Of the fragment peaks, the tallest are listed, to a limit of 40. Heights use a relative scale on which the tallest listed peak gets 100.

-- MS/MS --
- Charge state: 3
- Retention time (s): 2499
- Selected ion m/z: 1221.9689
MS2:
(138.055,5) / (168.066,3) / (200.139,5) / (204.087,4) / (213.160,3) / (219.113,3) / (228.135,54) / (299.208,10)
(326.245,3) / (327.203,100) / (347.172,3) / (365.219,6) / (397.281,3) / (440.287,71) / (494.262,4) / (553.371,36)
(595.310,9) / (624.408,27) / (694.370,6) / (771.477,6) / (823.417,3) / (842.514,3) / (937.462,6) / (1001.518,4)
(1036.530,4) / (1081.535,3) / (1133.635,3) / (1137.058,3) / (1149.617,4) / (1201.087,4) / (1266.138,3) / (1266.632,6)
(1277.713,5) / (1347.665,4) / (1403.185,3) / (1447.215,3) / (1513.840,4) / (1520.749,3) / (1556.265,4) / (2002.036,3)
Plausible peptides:
1. [Carbamyl]-ALVLIAFAQYLQQC[Carbamidomethyl]PFEDHVKLVNEVTEFAK, very likely, 90%
Elemental formula: C169H259N41O48S
Matched intensity: 97%
Bond coverage: 21 of 30
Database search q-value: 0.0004
Species: Homo sapiens
Measured neutral mass: 3662.885 Da
Residues whose order the peaks leave open: A1-L2, L11-Q13, P15-D18, H19-V20, F29-K31
Peak labels: b3 327.203 | b4 440.287 | b2 228.135 | b5 553.371 | b6 624.408 | a3 299.208 | y5 595.310 | y3 365.219 | y8 937.462 | y6 694.370 | b7 771.477 | y21 2+ 13C 1266.632 | a2 200.139 | y11 1277.713 | y13 1513.840 | y10 1149.617 | y26 2+ 1556.265 | y9 1036.530 | y20-NH3 2+ 1201.087 | y4 494.262 | y22 2+ 1347.665 | y17 2+ 1001.518 | y24 2+ 1447.215 | int LV 213.160 | y23-NH3 2+ 1403.185 | y25 2+ 1520.749 | y21 2+ 1266.138 | b8 842.514 | int AF 219.113 | int LVL 326.245 | y18 2+ 1081.535 | int FAQ 347.172 | y17 2002.036 | b10 1133.635 | y19-NH3 2+ 1137.058 | y7 823.417 | int VLIA 397.281

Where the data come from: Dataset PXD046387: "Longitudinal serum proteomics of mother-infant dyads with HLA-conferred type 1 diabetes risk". Source species: Homo sapiens. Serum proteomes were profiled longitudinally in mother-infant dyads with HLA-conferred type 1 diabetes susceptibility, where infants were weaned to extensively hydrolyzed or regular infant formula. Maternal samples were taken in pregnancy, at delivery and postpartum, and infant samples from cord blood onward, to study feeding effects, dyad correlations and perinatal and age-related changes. The sample: material: serum; clinical group: HLA-conferred type 1 diabetes risk; time: time of delivery. Proteolysis: trypsin. The instrument was Q Exactive HF, and the fragmentation method was HCD.